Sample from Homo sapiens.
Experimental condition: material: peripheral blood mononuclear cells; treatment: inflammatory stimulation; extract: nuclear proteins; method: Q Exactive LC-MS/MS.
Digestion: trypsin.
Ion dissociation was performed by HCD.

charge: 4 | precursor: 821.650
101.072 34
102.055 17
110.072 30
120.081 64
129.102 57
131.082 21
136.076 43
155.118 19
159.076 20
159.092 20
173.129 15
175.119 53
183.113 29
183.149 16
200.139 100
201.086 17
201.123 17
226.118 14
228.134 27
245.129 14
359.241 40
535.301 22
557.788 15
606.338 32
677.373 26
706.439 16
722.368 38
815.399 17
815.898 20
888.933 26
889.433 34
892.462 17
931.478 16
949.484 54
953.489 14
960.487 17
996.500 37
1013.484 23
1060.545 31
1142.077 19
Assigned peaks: y1 (175.119), y3 (359.241), y10++ (557.788), y13++ (722.368), y15++ (815.399), y16++ (888.933), y18++ (996.500), y19++ (1060.545), y20++ (1142.077), b2 (228.134), a2 (200.139), internal LS-CO (173.129), internal LS-H2O (183.113), internal EA (201.086), internal LS (201.123), Imm-Q (101.072), Imm-E (102.055), Imm-F (120.081), Imm-Y (136.076), Imm-W (159.092), y15++ M+1 (815.898), y16++ M+1 (889.433)
Proposed peptides:
* NLQEAEEWYKSKFADLSEAANRNNDALR with an M+1 precursor, 90%
Modifications: none; Calculated monoisotopic mass: 3281.5701 Da; Intensity explained: 63%; Protein match: Vimentin (VIM, P08670); Species: Homo sapiens; Observed mass: 3282.571 Da (M+1 peak); Order not fixed by the main ion series: N1-L2, Q3-W8, S11-K12, A14-D15, L16-E18, A19-D25, A26-L27